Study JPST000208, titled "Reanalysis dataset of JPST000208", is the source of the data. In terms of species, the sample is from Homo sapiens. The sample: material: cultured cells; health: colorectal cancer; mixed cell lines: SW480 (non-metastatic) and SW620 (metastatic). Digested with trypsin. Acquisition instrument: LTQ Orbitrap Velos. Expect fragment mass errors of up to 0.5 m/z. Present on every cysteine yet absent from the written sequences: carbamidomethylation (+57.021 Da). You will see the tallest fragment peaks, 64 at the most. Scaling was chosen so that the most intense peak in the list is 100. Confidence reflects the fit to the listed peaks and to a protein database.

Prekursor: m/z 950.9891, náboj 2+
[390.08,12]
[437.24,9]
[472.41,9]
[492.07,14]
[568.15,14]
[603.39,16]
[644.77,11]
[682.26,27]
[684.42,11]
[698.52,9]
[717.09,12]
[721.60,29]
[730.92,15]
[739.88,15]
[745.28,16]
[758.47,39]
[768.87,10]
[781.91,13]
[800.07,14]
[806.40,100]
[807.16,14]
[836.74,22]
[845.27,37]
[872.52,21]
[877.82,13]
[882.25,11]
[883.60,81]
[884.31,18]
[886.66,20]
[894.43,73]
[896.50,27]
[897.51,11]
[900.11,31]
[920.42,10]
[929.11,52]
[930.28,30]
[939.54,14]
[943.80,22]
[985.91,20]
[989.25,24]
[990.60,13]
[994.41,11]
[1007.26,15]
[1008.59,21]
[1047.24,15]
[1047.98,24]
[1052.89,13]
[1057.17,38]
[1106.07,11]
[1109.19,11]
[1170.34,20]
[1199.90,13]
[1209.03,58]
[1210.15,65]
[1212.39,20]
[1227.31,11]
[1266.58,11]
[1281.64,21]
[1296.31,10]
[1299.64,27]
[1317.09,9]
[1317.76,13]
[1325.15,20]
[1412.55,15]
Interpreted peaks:
894.43,y(7)
1057.17,y(8)
1170.34,y(9)
1299.64,y(10)
1412.55,y(11)
845.27,y(13)^2
Peptide call: VLYLLELYCEDKQSK
ID confidence: 99%
Calculated monoisotopic mass: 1899.9652 Da | Bond coverage: 6 of 14 | Protein match: Small subunit processome component 20 homolog (UTP20, O75691) | Protein's organism: Homo sapiens